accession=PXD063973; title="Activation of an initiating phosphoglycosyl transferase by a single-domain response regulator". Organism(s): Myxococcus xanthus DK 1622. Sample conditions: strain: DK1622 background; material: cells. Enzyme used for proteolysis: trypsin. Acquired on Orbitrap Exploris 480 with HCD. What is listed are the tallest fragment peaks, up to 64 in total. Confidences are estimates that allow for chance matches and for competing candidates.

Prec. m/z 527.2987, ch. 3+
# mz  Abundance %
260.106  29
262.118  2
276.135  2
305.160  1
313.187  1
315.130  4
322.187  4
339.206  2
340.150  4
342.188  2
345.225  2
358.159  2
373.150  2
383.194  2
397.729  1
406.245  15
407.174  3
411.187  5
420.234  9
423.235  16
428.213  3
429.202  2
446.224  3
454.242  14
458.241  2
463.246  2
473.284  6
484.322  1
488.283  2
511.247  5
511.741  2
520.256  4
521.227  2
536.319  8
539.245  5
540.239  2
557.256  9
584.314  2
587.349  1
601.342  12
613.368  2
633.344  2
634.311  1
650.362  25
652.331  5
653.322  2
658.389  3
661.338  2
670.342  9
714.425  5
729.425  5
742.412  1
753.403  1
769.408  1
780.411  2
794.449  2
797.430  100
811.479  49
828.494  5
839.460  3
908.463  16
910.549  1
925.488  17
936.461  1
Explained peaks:
345.225 → y3
473.284 → y4
601.342 → y5
714.425 → y6
811.479 → y7
406.245 → y7²⁺
910.549 → y8
358.159 → b3
429.202 → b4
557.256 → b5
670.342 → b6
769.408 → b7
584.314 → y5-NH3
794.449 → y7-NH3
397.729 → y7-NH3²⁺
340.150 → b3-H2O
411.187 → b4-H2O
539.245 → b5-H2O
652.331 → b6-H2O
313.187 → internal-AQL
315.130 → internal-DAQ
339.206 → internal-PLQ
428.213 → internal-LDAQ
Candidate: ELDAQLVPLQQAVR
Estimated probability: 99%
Calculated mass: 1578.8730 Da; Mass error: +0.8 ppm; Cleavages seen: 9 of 13; Protein match: Vegetative protein (MXAN_7355, Q1CVW0); Residues whose order the peaks leave open: E1-D3, A12-R14